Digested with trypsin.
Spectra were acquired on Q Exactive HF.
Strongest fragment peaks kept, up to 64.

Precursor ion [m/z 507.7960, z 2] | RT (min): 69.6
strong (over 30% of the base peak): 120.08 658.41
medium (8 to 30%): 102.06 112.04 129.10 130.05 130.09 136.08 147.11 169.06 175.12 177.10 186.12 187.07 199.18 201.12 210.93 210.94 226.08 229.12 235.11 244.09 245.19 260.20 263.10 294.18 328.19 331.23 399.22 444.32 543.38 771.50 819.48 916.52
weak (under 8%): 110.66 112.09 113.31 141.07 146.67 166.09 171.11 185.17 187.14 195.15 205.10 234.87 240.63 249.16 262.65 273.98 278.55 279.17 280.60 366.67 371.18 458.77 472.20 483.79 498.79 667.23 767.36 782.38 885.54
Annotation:
| m/z | ion |
|---|---|
| 147.11 | y1 +K |
| 260.20 | y2 +L |
| 331.23 | y3 +A |
| 444.32 | y4 +L |
| 543.38 | y5 +V |
| 658.41 | y6 +D |
| 771.50 | y7 +L |
| 885.54 | y9 +GG |
| 130.05 | b1 +(ac)-S |
| 187.07 | b2 +G |
| 244.09 | b3 +G |
| 472.20 | b5 +LD |
| 129.10 | y1-H2O |
| 130.09 | y1-NH3 |
| 169.06 | b2-H2O |
| 226.08 | b3-H2O |
| 102.06 | a1 |
| 498.79 | precursor-H2O++ |
| 328.19 | int(LDV) |
| 399.22 | int(DVLA) |
Possible peptides:
1. (ac)-SGGLDVLALK (very high, 99%)
PTMs: acetylation on the N-terminus
Theoretical neutral mass: 1013.5757 Da
Mass error: +1.7 ppm
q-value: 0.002
Neutral mass: 1013.577 Da
Order not shown by the fragments: none